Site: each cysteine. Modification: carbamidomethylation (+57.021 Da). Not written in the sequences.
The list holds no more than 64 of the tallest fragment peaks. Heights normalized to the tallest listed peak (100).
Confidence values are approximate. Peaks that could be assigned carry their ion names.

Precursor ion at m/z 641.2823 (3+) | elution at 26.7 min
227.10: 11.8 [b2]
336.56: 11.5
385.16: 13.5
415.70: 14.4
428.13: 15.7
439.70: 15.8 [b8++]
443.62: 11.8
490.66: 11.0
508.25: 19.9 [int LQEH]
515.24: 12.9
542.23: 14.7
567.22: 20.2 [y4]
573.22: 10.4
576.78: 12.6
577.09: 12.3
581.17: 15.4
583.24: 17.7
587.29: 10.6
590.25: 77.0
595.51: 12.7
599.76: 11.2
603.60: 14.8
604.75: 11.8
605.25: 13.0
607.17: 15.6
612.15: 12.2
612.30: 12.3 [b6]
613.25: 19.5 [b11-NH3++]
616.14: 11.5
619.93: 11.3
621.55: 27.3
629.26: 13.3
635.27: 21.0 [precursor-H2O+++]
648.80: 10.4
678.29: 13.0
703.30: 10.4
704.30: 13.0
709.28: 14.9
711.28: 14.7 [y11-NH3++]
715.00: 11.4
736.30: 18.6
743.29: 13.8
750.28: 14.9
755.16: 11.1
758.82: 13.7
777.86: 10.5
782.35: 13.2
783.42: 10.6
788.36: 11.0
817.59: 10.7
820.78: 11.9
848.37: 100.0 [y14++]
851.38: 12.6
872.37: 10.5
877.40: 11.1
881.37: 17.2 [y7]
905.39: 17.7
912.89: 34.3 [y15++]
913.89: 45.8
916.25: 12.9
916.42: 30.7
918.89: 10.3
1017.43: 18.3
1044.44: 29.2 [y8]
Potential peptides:
* PESGLQEHYSNLCMEK: 30%
* PESGIQEHYSNLCMEK: 30%
Mass alone cannot separate the I and L versions.

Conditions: Digestion protease: trypsin. Mass spectrometer used: timsTOF Pro.